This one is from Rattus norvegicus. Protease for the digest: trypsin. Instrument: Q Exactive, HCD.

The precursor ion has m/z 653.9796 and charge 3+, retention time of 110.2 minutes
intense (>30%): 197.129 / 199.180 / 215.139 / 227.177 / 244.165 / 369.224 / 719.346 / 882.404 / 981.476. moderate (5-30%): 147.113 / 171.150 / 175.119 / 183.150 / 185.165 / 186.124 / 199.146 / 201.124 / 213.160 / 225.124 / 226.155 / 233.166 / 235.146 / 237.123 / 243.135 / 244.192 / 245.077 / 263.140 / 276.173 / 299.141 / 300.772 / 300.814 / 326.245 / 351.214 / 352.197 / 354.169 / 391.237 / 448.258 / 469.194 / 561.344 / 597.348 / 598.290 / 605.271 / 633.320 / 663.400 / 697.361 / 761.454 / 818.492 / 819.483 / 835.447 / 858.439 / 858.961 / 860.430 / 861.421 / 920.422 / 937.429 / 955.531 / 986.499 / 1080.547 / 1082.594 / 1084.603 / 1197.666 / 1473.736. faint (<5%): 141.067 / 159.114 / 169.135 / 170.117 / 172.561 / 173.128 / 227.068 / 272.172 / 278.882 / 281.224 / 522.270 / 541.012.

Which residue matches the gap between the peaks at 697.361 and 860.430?
The match is tyrosine (Y): gap 163.069, residue mass 163.063.

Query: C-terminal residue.
Arginine (R)

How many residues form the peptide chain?
It contains 16 residues.

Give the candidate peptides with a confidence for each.
VLGNNFYEYYVNDPPR (secure, 99%)

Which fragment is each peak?
y1 (175.12) | a2 (185.17) | b2 (213.16) | y2 (272.17) | y3-H2O (351.21) | y3-NH3 (352.20) | y3 (369.22) | y5 (598.29) | y6 (697.36) | y7 (860.43) | b8-NH3 (920.42) | b8 (937.43)

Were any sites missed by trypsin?
It has none.

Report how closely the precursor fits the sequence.
The computed m/z is 653.9794; the error is therefore +0.4 ppm.

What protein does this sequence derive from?
GTP cyclohydrolase 1 feedback regulatory protein (Gchfr, P70552), residues 39 to 54.